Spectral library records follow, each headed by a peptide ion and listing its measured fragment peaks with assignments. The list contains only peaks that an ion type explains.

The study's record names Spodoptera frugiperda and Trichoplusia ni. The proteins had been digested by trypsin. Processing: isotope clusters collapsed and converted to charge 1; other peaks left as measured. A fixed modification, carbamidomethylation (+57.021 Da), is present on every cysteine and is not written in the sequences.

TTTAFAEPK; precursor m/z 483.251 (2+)
120.081, 52 (immonium F)
129.102, 95 (y(1)-H2O)
130.087, 381 (y(1)-NH3)
145.097, 79 (TA-CO internal)
147.113, 74 (y(1))
173.093, 61 (TA internal)
175.108, 588 (a(2))
185.092, 249 (b(2)-H2O)
203.103, 351 (b(2))
219.114, 67 (AF internal)
226.155, 133 (y(2)-H2O)
244.166, 991 (y(2))
286.141, 138 (b(3)-H2O)
320.161, 64 (TAF internal)
348.157, 54 (FAE internal)
355.199, 156 (y(3)-H2O)
357.177, 29 (b(4)-H2O)
373.206, 119 (y(3))
391.196, 97 (TAFA internal)
444.247, 218 (y(4))
591.315, 529 (y(5))
662.352, 549 (y(6))
763.399, 999 (y(7))
864.446, 134 (y(8))
P(correct): 99%